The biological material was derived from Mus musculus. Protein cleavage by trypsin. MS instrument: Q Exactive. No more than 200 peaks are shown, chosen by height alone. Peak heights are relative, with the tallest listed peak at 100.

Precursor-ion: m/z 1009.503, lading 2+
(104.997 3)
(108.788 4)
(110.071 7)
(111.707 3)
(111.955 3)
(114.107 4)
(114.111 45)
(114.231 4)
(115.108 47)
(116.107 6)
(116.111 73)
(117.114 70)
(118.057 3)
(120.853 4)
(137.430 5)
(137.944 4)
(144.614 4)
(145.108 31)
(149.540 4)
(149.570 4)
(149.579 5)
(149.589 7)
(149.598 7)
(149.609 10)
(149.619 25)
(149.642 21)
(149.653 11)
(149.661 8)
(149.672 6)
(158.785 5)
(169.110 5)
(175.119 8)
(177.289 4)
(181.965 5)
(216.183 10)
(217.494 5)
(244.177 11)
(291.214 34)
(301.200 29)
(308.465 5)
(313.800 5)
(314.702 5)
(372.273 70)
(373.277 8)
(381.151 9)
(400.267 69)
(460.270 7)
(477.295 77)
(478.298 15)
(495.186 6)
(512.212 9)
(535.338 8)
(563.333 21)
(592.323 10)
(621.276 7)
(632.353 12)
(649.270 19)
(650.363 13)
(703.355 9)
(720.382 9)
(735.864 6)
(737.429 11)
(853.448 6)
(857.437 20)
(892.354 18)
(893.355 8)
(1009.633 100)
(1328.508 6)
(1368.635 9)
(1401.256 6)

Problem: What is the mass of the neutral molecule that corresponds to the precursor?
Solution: The expression (m/z − 1.00728) × 2 evaluates to 2016.991 Da.

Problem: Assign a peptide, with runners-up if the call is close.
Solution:
1. [+144.1021]-VGVYSPGDNQHQDWK[+144.1021] - confident, 99%

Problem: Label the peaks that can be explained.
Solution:
477.30: y2
116.11: reporter ion
117.11: reporter ion
372.27: a3
400.27: b3
115.11: reporter ion
114.11: reporter ion
291.21: y1
145.11: tag ion
301.20: b2
563.33: b4
857.44: y5
649.27: internal-PGDNQH
478.30: y2 isotope
650.36: b5
632.35: b5-H2O
244.18: b1
216.18: a1
592.32: y3
1368.64: y10
512.21: internal-PGDNQ
381.15: internal-HQD
720.38: y4
703.36: y4-NH3
373.28: a3 isotope
535.34: a4
460.27: y2-NH3
110.07: imm. H
116.11: reporter ion
114.11: reporter ion

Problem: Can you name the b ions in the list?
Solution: b1, b2, b3, b4 and b5.

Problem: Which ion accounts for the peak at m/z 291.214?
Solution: You are looking at y1 at m/z 291.214, which corresponds to the last residue (K), charge 1+.